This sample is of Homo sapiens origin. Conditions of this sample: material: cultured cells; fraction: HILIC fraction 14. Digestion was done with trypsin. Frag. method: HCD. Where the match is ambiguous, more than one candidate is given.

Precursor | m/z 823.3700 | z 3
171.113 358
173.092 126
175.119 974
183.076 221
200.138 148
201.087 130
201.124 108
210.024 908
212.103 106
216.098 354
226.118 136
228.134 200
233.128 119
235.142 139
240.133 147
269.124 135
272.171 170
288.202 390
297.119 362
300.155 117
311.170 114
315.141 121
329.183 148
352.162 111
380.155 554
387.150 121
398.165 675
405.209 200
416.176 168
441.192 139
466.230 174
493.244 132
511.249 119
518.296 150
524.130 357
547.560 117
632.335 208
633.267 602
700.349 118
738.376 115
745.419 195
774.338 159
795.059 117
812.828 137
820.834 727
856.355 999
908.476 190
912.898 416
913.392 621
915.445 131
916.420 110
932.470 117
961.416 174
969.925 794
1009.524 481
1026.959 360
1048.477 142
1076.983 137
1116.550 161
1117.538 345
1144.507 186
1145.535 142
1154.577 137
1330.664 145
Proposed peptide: EANTLNLAPYDAC(cam)WNAC(cam)RGDR with an M+1 precursor
Conf.: 90%
Elemental formula: C102H155N33O35S2
Monoisotopic mass: 2466.0805 Da
Explained intensity: 44%
Bonds covered: 9 of 20
Protein match: Translation initiation factor eIF2B subunit gamma (EIF2B3, Q9NR50)
Protein positions: 269-289
Neutral mass: 2467.088 Da (M+1 peak)
Fragment ions: a2 at 173.092; y1 at 175.119; b2-18 at 183.076; b2 at 201.087; b3-18 at 297.119; int NTL-18 at 311.170; int NTL at 329.183; b4-18 at 398.165; b4 at 416.176; b5-18 at 511.249; y10^2 at 633.267; b7-18 at 738.376; y13^2 at 820.834; y14^2 at 856.355; y15^2 at 912.898; y15^2 iso1 at 913.392; y16^2 at 969.925; y18^2 at 1076.983